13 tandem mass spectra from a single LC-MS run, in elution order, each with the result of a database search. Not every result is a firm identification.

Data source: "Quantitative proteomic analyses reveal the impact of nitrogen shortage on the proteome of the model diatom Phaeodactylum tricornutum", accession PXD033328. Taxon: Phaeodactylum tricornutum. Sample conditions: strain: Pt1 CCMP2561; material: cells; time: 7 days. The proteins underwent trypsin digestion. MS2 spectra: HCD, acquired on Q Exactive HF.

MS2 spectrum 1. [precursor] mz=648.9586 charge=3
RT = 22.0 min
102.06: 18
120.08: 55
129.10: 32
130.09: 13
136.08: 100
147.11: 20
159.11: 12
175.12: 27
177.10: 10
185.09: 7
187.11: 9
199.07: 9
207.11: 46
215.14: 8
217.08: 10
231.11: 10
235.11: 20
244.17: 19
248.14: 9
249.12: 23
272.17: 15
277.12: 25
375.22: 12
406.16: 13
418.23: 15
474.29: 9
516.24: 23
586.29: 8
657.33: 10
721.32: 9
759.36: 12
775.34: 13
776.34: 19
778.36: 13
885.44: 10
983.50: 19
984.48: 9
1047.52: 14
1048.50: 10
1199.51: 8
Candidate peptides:
1. YAGFDTNEPTSADM[Oxidation]GKPK - 60%
Fragment ions:
102.06  immonium E
120.08  immonium F
129.10  y1-H2O
130.09  y1-NH3
136.08  immonium Y
147.11  y1
207.11  a2
235.11  b2
244.17  y2
1047.52  y10

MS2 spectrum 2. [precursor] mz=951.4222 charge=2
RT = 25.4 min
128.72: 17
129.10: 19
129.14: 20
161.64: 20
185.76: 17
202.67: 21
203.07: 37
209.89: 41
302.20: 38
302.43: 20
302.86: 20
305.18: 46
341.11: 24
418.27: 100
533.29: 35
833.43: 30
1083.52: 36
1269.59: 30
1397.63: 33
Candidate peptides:
1. SDSSQGAGESYSNVDIGTK - 90%
Modifications: none; Matched intensity: 61%; Protein: Uncharacterized protein (PHATRDRAFT_47665, B7G4G9)
Fragment ions:
129.10  y1-H2O
203.07  b2
305.18  y3
418.27  y4
533.29  y5
833.43  y8
1083.52  y10
1269.59  y12
1397.63  y14

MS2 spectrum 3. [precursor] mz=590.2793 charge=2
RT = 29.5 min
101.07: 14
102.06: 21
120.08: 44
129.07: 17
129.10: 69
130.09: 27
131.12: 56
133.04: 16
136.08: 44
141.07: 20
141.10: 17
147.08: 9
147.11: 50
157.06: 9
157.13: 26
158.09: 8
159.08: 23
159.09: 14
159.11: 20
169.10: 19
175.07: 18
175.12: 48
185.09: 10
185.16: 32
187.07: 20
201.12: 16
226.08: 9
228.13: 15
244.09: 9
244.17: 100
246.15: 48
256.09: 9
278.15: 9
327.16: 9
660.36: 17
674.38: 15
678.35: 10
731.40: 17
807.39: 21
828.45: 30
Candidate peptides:
1. ADSVEISAEMK - 99%
Modifications: none; Matched intensity: 26%; Protein: Aconitate hydratase B (PHATRDRAFT_26290, B7FUR4)
Fragment ions:
102.06  immonium E
129.10  y1-H2O
130.09  y1-NH3
147.11  y1
159.08  a2
187.07  b2
256.09  b3-H2O
278.15  y2
678.35  y6
807.39  y7

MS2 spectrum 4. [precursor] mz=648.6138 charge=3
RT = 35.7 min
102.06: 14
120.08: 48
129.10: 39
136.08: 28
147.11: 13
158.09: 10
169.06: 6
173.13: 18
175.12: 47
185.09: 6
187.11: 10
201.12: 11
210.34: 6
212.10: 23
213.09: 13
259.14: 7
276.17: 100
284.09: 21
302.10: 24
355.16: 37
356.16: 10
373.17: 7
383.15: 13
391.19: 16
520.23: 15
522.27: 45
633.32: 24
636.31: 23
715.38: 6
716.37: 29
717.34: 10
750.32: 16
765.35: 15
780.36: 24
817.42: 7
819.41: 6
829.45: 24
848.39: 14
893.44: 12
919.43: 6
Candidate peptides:
1. VGFM[Oxidation]SPDPNAM[Oxidation]ENPSYR - 90%
Modifications: oxidation on M4 and oxidation on M11; Matched intensity: 43%; Protein: peptide-methionine (S)-S-oxide reductase (PHATRDRAFT_17362, B7FP23)
Fragment ions:
102.06  immonium E
120.08  immonium F
129.10  a2
136.08  immonium Y
158.09  y1-NH3
175.12  y1
185.09  int. SP
212.10  int. PN
213.09  int. PD
522.27  y4
636.31  y5
750.32  b7
765.35  y6
848.39  y7-CH4SO
919.43  y8-CH4SO

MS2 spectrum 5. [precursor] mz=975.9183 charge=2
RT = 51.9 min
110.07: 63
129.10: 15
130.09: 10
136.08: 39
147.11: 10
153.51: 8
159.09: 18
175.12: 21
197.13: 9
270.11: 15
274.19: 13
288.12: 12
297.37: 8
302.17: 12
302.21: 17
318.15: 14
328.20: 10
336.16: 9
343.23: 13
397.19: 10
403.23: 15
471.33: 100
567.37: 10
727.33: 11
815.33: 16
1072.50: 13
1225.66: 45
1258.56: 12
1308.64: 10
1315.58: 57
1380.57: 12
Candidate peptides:
1. DATFHGADGEWVM[Oxidation]DEVR - 90%
Modifications: oxidation on M13; Matched intensity: 28%; Protein: Glucose-methanol-choline oxidoreductase N-terminal domain-containing protein (PTTT1_LOCUS27126, A0A8J9SAT9)
Fragment ions:
110.07  immonium H
159.09  immonium W
175.12  y1
270.11  b3-H2O
274.19  y2
288.12  b3
403.23  y3
815.33  b8

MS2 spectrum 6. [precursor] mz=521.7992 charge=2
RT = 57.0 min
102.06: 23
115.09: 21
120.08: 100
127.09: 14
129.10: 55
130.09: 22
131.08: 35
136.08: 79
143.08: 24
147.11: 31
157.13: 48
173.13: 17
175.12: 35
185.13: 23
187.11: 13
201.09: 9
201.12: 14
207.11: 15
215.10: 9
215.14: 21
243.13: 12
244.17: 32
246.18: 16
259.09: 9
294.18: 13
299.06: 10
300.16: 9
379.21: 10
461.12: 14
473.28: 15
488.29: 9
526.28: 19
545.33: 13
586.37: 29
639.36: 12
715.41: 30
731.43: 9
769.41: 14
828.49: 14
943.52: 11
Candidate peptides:
1. VDIELANIR - 99%
Modifications: none; Matched intensity: 20%; Protein: AP-2 complex subunit alpha (AP1alpha, B7FY75)
Fragment ions:
102.06  immonium E
175.12  y1
187.11  a2
215.10  b2
473.28  y4
586.37  y5
715.41  y6
828.49  y7
943.52  y8

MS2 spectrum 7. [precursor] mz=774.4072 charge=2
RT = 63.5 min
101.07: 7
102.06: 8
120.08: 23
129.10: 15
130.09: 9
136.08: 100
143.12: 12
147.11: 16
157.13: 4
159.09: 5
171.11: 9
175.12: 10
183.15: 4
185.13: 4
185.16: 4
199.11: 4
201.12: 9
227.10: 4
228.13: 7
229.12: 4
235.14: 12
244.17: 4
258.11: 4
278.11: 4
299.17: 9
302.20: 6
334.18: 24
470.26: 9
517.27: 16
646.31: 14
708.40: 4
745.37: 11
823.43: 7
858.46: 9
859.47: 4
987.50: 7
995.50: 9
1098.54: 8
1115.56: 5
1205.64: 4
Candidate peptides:
1. GIYVQELVEGGNAAK - 99%
Modifications: none; Matched intensity: 71%; Protein: PDZ domain-containing protein (PHATRDRAFT_48329, B7G6R9)
Fragment ions:
101.07  immonium Q
102.06  immonium E
129.10  y1-H2O
130.09  y1-NH3
136.08  immonium Y
143.12  a2
147.11  y1
171.11  b2
201.12  y2-NH3
228.13  int. VQ
229.12  int. VE
258.11  int. QE
334.18  b3
470.26  int. VQEL
517.27  y6
646.31  y7
745.37  y8
858.46  y9
987.50  y10
1098.54  y11-NH3
1115.56  y11

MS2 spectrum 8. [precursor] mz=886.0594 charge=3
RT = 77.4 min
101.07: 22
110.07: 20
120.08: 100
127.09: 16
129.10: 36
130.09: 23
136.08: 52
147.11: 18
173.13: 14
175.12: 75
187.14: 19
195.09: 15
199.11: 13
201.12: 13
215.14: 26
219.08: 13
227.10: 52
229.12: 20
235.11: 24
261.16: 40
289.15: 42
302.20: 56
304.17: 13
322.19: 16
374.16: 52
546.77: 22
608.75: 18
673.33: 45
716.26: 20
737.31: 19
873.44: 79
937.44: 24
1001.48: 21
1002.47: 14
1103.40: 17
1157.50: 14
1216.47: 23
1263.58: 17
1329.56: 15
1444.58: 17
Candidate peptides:
1. GHYDDQTGDNLLDFQSLTM[Oxidation]ENAR - 90%
Modifications: oxidation on M19; Matched intensity: 50%; Protein: Tryptophan--tRNA ligase, cytoplasmic (PTTT1_LOCUS34907, A0A8J9TH53)
Fragment ions:
101.07  immonium Q
110.07  immonium H
120.08  immonium F
136.08  immonium Y
175.12  y1
195.09  b2
608.75  b11++
673.33  y6-CH4SO
716.26  b6
737.31  y6
873.44  y8-CH4SO
937.44  y8
1103.40  b10
1216.47  b11
1263.58  y11-CH4SO
1329.56  b12
1444.58  b13

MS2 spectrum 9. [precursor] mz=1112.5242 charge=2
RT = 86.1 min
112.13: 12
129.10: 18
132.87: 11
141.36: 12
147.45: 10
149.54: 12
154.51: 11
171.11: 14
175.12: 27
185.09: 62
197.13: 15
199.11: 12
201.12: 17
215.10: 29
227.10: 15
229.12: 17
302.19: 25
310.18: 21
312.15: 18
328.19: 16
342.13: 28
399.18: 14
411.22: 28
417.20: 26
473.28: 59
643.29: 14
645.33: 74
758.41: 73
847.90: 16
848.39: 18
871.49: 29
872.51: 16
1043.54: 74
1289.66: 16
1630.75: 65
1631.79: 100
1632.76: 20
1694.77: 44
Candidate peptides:
1. VDITTPEDYM[Oxidation]GDILGDINAR - 90%
Modifications: oxidation on M10; Matched intensity: 53%; Protein: Elongation factor G, mitochondrial (PHATRDRAFT_11189, B7FVU7)
Fragment ions:
171.11  int. LG
175.12  y1
199.11  int. TP
201.12  int. DI-CO
215.10  b2
227.10  int. PE
229.12  int. DI
310.18  b3-H2O
328.19  b3
342.13  int. PED
411.22  b4-H2O
473.28  y4
645.33  y6
758.41  y7
871.49  y8
1043.54  y10
1694.77  y15

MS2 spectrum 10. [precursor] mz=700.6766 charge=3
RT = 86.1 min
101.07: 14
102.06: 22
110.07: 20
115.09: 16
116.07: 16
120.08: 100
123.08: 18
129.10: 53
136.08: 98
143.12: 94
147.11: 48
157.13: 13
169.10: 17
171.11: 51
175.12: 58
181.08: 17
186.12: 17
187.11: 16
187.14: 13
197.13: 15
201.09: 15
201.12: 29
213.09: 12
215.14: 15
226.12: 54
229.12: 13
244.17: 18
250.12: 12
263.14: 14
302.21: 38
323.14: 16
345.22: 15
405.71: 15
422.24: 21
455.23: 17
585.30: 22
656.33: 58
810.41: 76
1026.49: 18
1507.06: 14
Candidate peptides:
1. GLSSSSVDDILDTPQYGFAK - 90%
Modifications: none; Matched intensity: 61%; Protein: Uncharacterized protein (PHATRDRAFT_54686, B7G2A6)
Fragment ions:
101.07  immonium Q
120.08  immonium F
129.10  y1-H2O
136.08  immonium Y
143.12  a2
147.11  y1
169.10  int. SV-H2O
171.11  b2
187.11  int. SV
201.12  y2-NH3
226.12  int. PQ
229.12  int. DI
405.71  y7++
422.24  y4
585.30  y5
810.41  y7
1026.49  y9

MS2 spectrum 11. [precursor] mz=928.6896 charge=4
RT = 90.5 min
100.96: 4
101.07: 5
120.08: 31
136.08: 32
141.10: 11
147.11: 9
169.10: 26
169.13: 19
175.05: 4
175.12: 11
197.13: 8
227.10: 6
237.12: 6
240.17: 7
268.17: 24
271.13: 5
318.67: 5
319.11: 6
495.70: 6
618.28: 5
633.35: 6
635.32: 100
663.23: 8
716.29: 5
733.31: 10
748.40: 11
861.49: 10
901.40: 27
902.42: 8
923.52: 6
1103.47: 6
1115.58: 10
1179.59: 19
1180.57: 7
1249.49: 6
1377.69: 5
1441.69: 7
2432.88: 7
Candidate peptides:
1. VFNGEADPAPAVPESSM[Oxidation]DAQQLYVGNM[Oxidation]LLPYAER - 90%
Modifications: oxidation on M17 and oxidation on M27; Matched intensity: 79%; Protein: Limiting CO2-inducible protein B/C beta carbonyic anhydrase domain-containing protein (pt43233, A0A173LZ50)
Fragment ions:
101.07  immonium Q
120.08  immonium F
136.08  immonium Y
141.10  int. PA-CO
169.10  int. PA
169.13  int. VP-CO
175.12  y1
197.13  int. VP
227.10  int. PE
268.17  int. PAV
618.28  b6
635.32  y5
663.23  int. PESSM[Oxidation]D
716.29  b7-NH3
733.31  b7
748.40  y6
861.49  y7
901.40  b9
1115.58  y10-CH4SO
1179.59  y10
1441.69  y12

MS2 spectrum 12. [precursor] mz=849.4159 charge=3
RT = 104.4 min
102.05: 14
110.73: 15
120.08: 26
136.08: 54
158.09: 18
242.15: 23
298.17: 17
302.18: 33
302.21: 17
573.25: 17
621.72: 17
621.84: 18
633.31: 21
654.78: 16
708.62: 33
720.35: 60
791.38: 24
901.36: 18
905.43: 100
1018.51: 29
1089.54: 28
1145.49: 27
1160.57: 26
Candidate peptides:
1. SPSTLSQEDAELQAAINASLEESR - 90%
Modifications: none; Matched intensity: 57%; Protein: Uncharacterized protein (PHATRDRAFT_47461, B7G3G2)
Fragment ions:
102.05  immonium E
158.09  y1-NH3
242.15  int. LQ
633.31  y5
720.35  y6
791.38  y7
905.43  y8
1018.51  y9
1089.54  y10
1145.49  b11
1160.57  y11

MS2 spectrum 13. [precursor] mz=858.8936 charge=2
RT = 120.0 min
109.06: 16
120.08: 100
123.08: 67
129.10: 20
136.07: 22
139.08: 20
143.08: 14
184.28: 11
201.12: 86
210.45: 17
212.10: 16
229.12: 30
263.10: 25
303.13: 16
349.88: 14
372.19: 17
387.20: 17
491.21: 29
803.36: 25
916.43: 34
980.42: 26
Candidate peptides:
1. DIFDFVLSDVDM[Oxidation]ER - 60%
Fragment ions:
120.08  immonium F
201.12  a2
229.12  b2
263.10  int. FD
387.20  y3-CH4SO
491.21  b4
803.36  y7-CH4SO
980.42  y8